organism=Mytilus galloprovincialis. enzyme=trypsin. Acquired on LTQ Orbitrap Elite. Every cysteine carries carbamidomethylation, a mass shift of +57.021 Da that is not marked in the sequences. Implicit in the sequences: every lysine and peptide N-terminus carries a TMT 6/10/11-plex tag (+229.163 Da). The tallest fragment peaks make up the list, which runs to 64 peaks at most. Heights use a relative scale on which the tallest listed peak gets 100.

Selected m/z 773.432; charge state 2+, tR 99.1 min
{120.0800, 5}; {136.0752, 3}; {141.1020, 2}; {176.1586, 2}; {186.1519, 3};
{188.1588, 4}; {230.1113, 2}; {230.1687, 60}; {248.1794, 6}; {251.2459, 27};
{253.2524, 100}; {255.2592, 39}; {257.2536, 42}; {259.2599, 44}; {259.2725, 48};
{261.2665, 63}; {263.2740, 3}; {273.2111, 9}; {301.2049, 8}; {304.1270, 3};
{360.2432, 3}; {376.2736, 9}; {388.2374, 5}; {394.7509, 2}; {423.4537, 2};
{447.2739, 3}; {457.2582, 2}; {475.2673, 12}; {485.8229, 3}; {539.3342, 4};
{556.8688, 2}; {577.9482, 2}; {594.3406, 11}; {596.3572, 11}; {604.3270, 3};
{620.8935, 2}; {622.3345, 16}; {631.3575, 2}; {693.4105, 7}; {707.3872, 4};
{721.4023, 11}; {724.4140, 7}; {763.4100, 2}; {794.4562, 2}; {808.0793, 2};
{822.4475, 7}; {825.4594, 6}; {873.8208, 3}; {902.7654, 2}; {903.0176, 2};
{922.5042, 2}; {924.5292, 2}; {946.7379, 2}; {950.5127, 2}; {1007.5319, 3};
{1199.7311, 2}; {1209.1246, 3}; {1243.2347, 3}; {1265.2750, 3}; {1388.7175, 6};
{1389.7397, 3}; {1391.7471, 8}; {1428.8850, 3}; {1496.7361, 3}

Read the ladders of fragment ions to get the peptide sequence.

The precursor ion (m/z 773.432, charge 2+) has a neutral mass of 1544.849 Da.

y series | from C-terminus | start H2O + H+ (19.018):
y1 376.2736: +357.2558 = K(+229.16)
y2 539.3342: +163.0606 = Y
y3 596.3572: +57.0230 = G
y4 724.4140: +128.0568 = Q
y5 825.4594: +101.0454 = T
y6 924.5292: +99.0698 = V
Between the last y ion and the whole peptide (MH+): 621.33 = a gap (residues unknown)

In the b series, reading runs from the N-terminus and begins at a proton (1.007):
b1 301.2049: +300.1976 = A with the terminal +229.16
b2 388.2374: +87.0325 = S
b3 475.2673: +87.0299 = S
b4 622.3345: +147.0672 = F
b5 721.4023: +99.0678 = V
b6 822.4475: +101.0452 = T
b7 950.5127: +128.0652 = Q
b8 1007.5319: +57.0192 = G
Step from the last b ion to MH+ less water: 520.31 = a gap, perhaps K(+229.16) + Y

This spectrum was matched to ASSFVTQGYK, which has a computed mass of 1544.860 Da.

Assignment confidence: very strong, 99%
Annotation: immonium F (120.0800), immonium Y (136.0752), tag ion (230.1687), a1+ (273.2111), b1+ (301.2049), a2+ (360.2432), y1+ (376.2736), b2+ (388.2374), a3+ (447.2739), b3-H2O+ (457.2582), b3+ (475.2673), y2+ (539.3342), a4+ (594.3406), y3+ (596.3572), b4-H2O+ (604.3270), b4+ (622.3345), a5+ (693.4105), y4-NH3+ (707.3872), b5+ (721.4023), y4+ (724.4140), a6+ (794.4562), b6+ (822.4475), y5+ (825.4594), y6+ (924.5292), b7+ (950.5127), b8+ (1007.5319)